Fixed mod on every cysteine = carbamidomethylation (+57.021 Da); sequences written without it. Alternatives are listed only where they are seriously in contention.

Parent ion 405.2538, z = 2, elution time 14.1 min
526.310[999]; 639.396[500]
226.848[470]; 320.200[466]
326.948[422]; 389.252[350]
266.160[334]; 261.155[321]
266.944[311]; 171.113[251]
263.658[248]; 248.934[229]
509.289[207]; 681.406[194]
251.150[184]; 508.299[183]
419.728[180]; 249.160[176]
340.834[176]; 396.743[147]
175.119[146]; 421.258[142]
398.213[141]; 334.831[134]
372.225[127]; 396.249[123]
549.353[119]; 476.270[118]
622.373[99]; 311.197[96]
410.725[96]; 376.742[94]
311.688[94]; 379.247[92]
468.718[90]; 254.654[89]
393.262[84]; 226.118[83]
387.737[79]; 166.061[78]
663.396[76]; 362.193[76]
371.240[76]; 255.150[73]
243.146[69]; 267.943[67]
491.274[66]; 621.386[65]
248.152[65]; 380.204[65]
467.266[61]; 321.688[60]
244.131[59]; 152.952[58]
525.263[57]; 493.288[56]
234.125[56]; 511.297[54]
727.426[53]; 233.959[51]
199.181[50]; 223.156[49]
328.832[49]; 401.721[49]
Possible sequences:
* GLIHKNK	near certain
Error: +1.4 ppm
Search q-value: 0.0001
Protein: Small ribosomal subunit protein bS20 (rpsT, P0A7U9)
Protein's organism: Escherichia coli
Neutral mass: 808.493 Da
Order taken from the database: none
Peak labels:
526.310[999] y4; 639.396[500] y5
226.848[470] n/a; 320.200[466] y5 2+
326.948[422] n/a; 389.252[350] y3
266.160[334] internal HK; 261.155[321] y2
266.944[311] n/a; 171.113[251] b2
263.658[248] y4 2+; 248.934[229] n/a
509.289[207] y4-NH3; 681.406[194] n/a
251.150[184] internal IH; 508.299[183] y4-H2O
419.728[180] n/a; 249.160[176] n/a
340.834[176] n/a; 396.743[147] parent-NH3 2+
175.119[146] n/a; 421.258[142] b4
398.213[141] n/a; 334.831[134] n/a
372.225[127] y3-NH3; 396.249[123] parent-H2O 2+
549.353[119] b5; 476.270[118] n/a
622.373[99] y5-NH3; 311.197[96] n/a
410.725[96] n/a; 376.742[94] y6 2+
311.688[94] y5-NH3 2+; 379.247[92] internal IHK
468.718[90] n/a; 254.654[89] n/a
393.262[84] a4; 226.118[83] n/a
387.737[79] n/a; 166.061[78] n/a
663.396[76] b6; 362.193[76] n/a
371.240[76] y3-H2O; 255.150[73] y4-NH3 2+
243.146[69] y2-H2O; 267.943[67] n/a
491.274[66] n/a; 621.386[65] n/a
248.152[65] n/a; 380.204[65] internal HKN
467.266[61] n/a; 321.688[60] n/a
244.131[59] y2-NH3; 152.952[58] n/a
525.263[57] n/a; 493.288[56] internal IHKN
234.125[56] n/a; 511.297[54] n/a
727.426[53] n/a; 233.959[51] n/a
199.181[50] n/a; 223.156[49] internal IH-CO
328.832[49] n/a; 401.721[49] n/a

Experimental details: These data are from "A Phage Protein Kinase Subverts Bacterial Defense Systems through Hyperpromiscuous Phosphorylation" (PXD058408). The sample comes from Escherichia coli. The sample: material: cells. The proteins underwent trypsin digestion. MS2 fragmentation method: HCD.